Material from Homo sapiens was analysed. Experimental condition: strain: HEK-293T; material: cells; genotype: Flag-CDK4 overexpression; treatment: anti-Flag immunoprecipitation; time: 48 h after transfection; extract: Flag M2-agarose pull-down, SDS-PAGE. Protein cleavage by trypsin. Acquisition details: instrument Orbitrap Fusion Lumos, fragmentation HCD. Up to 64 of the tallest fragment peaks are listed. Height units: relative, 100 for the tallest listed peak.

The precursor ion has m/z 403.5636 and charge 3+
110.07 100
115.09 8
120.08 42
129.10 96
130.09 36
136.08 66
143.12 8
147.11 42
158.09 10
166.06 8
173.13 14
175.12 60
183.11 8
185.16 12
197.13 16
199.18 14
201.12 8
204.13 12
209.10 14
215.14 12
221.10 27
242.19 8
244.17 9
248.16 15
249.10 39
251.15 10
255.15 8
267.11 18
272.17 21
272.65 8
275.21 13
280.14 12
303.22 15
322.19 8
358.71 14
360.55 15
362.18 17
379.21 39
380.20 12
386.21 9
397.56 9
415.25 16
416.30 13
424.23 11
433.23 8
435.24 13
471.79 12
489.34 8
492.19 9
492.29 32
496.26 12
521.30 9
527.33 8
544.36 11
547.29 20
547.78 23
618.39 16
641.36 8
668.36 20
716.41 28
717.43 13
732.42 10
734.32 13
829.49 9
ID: EHLLD(cam)QLKR (confidence 90%)
Chemical formula: C52H89N17O16; Precursor error: +1.4 ppm; Share of listed intensity explained: 32%; Bond coverage: 8 of 8; Source protein: Kinesin-like protein KIF11 (KIF11, P52732); Location: 945-953; Observed mass: 1207.669 Da; Order not fixed by the main ion series: none
Peaks accounted for: 175.12 [y(1)] | 303.22 [y(2)] | 416.30 [y(3)] | 544.36 [y(4)] | 716.41 [y(5)] | 358.71 [y(5)^2] | 829.49 [y(6)] | 415.25 [y(6)^2] | 471.79 [y(7)^2] | 360.55 [y(8)^3] | 267.11 [b(2)] | 158.09 [y(1)-17] | 527.33 [y(4)-17] | 249.10 [b(2)-18] | 362.18 [b(3)-18] | 397.56 [parent-18^3] | 110.07 [imm H]